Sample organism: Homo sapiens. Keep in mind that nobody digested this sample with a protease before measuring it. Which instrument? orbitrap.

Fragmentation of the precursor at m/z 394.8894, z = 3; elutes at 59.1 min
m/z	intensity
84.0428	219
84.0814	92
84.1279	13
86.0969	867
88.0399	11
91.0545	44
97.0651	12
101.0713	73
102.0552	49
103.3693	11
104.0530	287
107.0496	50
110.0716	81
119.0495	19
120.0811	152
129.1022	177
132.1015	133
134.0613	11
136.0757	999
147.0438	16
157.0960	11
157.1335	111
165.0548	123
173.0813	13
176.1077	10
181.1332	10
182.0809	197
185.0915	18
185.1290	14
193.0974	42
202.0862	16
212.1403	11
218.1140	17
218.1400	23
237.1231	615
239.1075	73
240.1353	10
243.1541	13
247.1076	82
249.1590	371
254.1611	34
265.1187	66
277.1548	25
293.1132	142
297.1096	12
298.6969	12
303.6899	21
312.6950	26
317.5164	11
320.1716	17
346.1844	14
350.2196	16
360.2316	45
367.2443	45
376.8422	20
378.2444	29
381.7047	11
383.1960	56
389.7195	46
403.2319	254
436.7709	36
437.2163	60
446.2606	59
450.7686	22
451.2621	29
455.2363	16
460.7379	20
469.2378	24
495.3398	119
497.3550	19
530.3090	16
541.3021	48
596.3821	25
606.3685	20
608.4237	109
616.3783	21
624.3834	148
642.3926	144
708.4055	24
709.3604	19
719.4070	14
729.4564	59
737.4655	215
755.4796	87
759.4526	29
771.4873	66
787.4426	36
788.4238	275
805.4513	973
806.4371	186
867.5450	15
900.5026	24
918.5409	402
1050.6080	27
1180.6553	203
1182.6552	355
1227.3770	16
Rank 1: TYLPRIKEY
ID confidence: 99%
Alternatives: none close
Calculated mass: 1181.6445 Da | Intensity explained: 63% | Source protein: Lysosomal-associated transmembrane protein 4A (LAPTM4A, Q15012) | Residues whose order the peaks leave open: R5-K7
Fragment matches: 84.0814 imm K-17 | 86.0969 imm L/I | 102.0552 imm E | 136.0757 imm Y | 182.0809 y1 | 237.1231 a2 | 247.1076 b2-18 | 249.1590 internal-YL-28 | 254.1611 internal-PR | 265.1187 b2 | 277.1548 internal-YL | 293.1132 y2-18 | 367.2443 internal-LPR | 403.2319 y6^2 | 436.7709 b7^2 | 450.7686 y7-18^2 | 451.2621 y7-17^2 | 495.3398 internal-PRIK | 530.3090 internal-YLPR | 541.3021 y8^2 | 624.3834 internal-PRIKE | 708.4055 y5 | 787.4426 y6-18 | 788.4238 y6-17 | 805.4513 y6 | 918.5409 y7 | 1182.6552 p